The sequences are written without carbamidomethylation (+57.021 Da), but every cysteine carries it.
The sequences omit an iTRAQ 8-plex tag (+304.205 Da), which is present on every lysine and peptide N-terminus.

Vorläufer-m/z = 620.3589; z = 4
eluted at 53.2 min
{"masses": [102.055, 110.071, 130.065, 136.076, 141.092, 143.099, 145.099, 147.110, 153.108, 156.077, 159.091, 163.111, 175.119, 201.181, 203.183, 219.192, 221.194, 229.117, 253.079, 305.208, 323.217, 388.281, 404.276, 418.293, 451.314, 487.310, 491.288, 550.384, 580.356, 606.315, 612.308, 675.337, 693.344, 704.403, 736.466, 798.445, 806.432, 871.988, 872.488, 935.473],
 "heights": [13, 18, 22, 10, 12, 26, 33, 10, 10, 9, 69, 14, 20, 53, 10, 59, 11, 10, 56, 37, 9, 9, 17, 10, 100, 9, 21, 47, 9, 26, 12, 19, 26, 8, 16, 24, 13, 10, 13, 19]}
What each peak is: 451.31: y(1), 550.38: y(2), 736.47: y(3), 491.29: b(1), 606.32: b(2), 693.34: b(3), 806.43: b(4), 935.47: b(5), 798.45: b(8)(2+), 871.99: b(9)(2+), 675.34: b(3)-18, 229.12: int. LD, 102.06: E immonium, 159.09: W immonium, 872.49: b(9)(2+) isotope
Proposed peptide: WN(deam)SIELDKFWVK
Est. probability: 0.99
Mods: deamidation on N2
Monoisotopic mass: 2477.4087 Da
Precursor error: -0.9 ppm
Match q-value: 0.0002
Observed mass: 2477.406 Da

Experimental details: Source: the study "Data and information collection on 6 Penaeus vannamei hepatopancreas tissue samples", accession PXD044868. The sample was prepared from Penaeus vannamei. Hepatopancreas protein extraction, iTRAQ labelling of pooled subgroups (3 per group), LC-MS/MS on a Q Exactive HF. Experimental condition: material: hepatopancreas; treatment: white spot syndrome virus infection; time: 12 h post infection. Digestion: trypsin. Data acquired on Q Exactive HF.